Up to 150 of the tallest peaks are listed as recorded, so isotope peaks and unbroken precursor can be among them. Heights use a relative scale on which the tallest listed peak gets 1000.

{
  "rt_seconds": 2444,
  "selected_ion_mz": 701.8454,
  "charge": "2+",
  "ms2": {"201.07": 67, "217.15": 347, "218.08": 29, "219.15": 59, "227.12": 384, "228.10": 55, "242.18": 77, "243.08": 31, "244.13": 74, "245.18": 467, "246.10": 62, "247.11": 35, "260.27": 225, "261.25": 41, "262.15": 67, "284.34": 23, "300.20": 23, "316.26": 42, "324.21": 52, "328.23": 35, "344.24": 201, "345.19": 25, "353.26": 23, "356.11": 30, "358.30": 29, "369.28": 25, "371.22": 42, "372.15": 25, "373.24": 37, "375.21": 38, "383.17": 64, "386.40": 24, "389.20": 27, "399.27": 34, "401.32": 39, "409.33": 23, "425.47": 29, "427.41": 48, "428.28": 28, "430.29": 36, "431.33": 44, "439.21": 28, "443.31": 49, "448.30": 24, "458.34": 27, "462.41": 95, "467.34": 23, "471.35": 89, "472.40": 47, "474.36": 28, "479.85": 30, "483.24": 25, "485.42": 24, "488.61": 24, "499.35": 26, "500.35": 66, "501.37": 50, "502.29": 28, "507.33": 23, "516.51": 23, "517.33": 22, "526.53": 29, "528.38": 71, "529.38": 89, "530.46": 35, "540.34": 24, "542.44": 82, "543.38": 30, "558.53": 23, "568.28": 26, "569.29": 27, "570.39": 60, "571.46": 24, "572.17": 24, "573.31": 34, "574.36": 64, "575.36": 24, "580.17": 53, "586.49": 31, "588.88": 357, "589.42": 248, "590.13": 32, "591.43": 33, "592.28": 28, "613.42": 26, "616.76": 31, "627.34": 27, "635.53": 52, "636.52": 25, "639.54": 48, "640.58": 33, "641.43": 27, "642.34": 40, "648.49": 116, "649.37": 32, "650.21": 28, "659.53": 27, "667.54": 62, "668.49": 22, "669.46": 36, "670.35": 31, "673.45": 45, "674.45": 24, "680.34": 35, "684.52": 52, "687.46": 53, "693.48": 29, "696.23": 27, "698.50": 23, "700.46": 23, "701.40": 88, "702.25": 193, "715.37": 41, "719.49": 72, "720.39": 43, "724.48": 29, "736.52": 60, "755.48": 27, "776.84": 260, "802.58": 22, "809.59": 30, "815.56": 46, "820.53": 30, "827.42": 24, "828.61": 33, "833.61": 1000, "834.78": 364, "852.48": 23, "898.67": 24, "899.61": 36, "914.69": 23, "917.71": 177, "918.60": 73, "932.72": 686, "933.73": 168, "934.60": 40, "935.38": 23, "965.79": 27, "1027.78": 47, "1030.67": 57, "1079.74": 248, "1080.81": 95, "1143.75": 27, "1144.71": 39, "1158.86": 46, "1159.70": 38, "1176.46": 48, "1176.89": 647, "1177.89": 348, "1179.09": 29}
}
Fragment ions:
227.12  b2+
260.27  y2+
462.41  y4+
471.35  b4+
542.44  a5+
570.39  b5+
571.46  b5+ isotope
588.88  y12++
591.43  y5+
648.49  y6+
649.37  y6+ isotope
684.52  b7+
719.49  y7+
720.39  y7+ isotope
755.48  b8+
776.84  y8+
833.61  y9+
834.78  y9+ isotope
932.72  y10+
933.73  y10+ isotope
1079.74  y11+
1080.81  y11+ isotope
1143.75  b12+
1176.89  y12+
1177.89  y12+ isotope
Putative IDs:
1. PEPFVGGAGESDIK (0.99)
Mods: none
Molecular formula: C62H95N15O22
Intensity explained: 48%
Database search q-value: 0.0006
Precursor neutral mass: 1401.676 Da

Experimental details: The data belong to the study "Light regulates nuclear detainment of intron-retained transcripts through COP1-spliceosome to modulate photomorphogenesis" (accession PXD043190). Species: Arabidopsis thaliana. Sample details: genotype: DCS4 overexpression (Flag tag); treatment: immunoprecipitation bait DCS4 (Flag tag). The digest was prepared with trypsin. The peptide ions were fragmented by HCD; the mass spectrometer was Orbitrap Fusion. Fragment masses are of low resolution, good to about 0.5 m/z.